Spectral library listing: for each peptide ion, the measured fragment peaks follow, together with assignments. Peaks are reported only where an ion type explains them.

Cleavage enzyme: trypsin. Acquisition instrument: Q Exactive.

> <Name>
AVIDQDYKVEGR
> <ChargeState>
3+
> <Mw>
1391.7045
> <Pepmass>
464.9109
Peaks
136.076(13.4) immonium Y
143.118(100.0) a2
158.092(6.2) y1-NH3
171.113(19.2) b2
175.120(12.8) y1
185.165(60.8) internal-VI-CO
201.124(22.3) internal-ID-CO
213.160(9.6) internal-VI
215.115(4.3) y2-NH3
216.098(2.3) internal-DQ-CO
229.119(8.1) internal-ID
232.140(36.2) y2
244.093(24.2) internal-DQ
286.164(2.2) y5-NH3²⁺
292.166(6.0) internal-YK
357.177(4.9) internal-IDQ
359.120(30.9) internal-DQD
361.180(22.5) y3
460.253(51.5) y4
472.201(15.8) internal-IDQD
488.744(8.5) y8-H2O²⁺
506.261(2.4) internal-DYKV
588.349(32.5) y5
611.806(2.4) y10²⁺
751.411(53.8) y6
866.438(29.6) y7
977.470(29.7) y8-NH3
994.490(16.7) y8
1109.533(46.5) y9
Confidence in the match: high